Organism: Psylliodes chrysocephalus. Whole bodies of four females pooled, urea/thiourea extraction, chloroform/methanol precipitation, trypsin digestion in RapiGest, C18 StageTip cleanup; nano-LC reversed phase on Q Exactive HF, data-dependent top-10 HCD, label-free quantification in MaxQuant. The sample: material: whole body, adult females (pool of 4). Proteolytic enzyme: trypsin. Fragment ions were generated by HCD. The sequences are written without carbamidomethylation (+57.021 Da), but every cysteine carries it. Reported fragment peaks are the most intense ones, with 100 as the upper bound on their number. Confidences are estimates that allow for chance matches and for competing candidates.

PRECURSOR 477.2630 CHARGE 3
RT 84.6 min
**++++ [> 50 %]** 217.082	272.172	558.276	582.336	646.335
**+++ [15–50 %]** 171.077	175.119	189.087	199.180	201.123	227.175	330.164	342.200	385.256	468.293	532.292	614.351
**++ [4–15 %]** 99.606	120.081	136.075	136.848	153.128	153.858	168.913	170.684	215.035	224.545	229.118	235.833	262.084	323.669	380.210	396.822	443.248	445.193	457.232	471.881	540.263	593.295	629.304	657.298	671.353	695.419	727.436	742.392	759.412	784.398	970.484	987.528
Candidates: {"TDLLDILNM[Oxidation]IPR": "near certain"}
Formula: C62H108N16O20S; Calculated mass: 1428.7647 Da; Intensity explained: 81%; Bond coverage: 10 of 11; Protein match: Uncharacterized protein (PSYICH_LOCUS13462, A0A9P0GL72); Position in protein: 42-53; Organism: Psylliodes chrysocephalus; Neutral mass: 1428.767 Da; Residues whose order the peaks leave open: T1-D2
Peaks accounted for: y1 (175.119), y2 (272.172), y3 (385.256), y4 (532.292), y5 (646.335), y5^2 (323.669), y6 (759.412), y6^2 (380.210), y8 (987.528), b2 (217.082), b3 (330.164), b4 (443.248), b5 (558.276), b6 (671.353), y4-CH4SO (468.293), y5-CH4SO (582.336), y5-NH3 (629.304), y6-CH4SO (695.419), y6-NH3 (742.392), b5-H2O (540.263), a2 (189.087), int(LL-CO) (199.180), int(DL-CO) (201.123), int(LL) (227.175), int(DL) (229.118), int(NM[Oxidation]) (262.084), int(DLL) (342.200), int(DLLD) (457.232)